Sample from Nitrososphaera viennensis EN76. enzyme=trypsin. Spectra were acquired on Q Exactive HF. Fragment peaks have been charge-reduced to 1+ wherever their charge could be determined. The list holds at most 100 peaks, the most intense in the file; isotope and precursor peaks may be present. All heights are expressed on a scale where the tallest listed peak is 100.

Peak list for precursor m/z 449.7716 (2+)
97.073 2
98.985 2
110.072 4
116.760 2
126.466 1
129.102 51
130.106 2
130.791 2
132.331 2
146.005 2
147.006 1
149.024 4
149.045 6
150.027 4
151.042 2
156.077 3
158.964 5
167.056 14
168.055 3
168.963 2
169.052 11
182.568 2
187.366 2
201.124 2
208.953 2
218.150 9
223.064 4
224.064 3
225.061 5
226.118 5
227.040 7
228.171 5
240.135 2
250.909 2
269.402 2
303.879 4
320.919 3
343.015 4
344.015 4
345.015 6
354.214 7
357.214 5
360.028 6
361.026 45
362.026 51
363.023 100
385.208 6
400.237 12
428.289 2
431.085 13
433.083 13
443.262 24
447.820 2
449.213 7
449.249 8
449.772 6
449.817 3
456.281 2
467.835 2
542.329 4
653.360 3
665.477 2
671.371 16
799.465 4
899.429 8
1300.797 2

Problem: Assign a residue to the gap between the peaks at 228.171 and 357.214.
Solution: That is a gap of 129.043, so it matches glutamate (E) (residue mass 129.043).

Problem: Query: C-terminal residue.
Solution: Alanine, i.e. A.

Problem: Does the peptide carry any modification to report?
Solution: No, nothing to report.

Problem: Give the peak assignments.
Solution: 201.12 = y2-NH3, 218.15 = y2, 228.17 = b2, 357.21 = b3, 400.24 = y7++, 428.29 = a4, 443.26 = y4, 449.77 = p++, 456.28 = b4, 542.33 = y5, 653.36 = y6-H2O, 671.37 = y6, 799.47 = y7

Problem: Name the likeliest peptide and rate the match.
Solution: VKEVPQKA, probability 0.99

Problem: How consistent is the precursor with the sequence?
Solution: The theoretical m/z is 449.7715, which gives an error of +0.3 ppm.

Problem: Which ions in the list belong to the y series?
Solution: y2, y4, y5, y6 and y7.